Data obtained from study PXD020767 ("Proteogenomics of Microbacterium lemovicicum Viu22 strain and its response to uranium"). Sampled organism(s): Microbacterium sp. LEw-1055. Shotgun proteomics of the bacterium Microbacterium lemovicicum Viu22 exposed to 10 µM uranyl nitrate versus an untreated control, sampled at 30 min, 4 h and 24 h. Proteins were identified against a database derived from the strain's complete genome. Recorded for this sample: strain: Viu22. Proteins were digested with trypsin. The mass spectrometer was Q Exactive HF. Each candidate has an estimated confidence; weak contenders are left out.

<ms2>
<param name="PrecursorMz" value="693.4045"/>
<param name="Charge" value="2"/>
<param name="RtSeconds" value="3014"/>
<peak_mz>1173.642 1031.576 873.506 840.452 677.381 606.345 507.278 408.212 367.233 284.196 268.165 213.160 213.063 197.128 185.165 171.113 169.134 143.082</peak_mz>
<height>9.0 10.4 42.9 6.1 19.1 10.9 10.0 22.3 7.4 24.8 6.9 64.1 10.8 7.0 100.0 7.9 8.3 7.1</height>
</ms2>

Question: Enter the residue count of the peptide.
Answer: It has 15 residues.

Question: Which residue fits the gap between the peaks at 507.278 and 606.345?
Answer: The interval measures 99.067 and matches valine (V), residue mass 99.068.

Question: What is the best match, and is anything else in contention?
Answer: LVAAGTPVAVVSSSK (very strong, 99%)

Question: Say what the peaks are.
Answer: {"internal AA": 143.082, "internal PV-CO": 169.134, "internal VA": 171.113, "a2": 185.165, "internal PV": 197.128, "b2": 213.160, "internal PVA": 268.165, "b3": 284.196, "internal PVAV": 367.233, "y4": 408.212, "y5": 507.278, "y6": 606.345, "y7": 677.381, "y9": 873.506, "y11": 1031.576, "y13": 1173.642}

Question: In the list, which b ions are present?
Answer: b2 and b3.

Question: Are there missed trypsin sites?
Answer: No.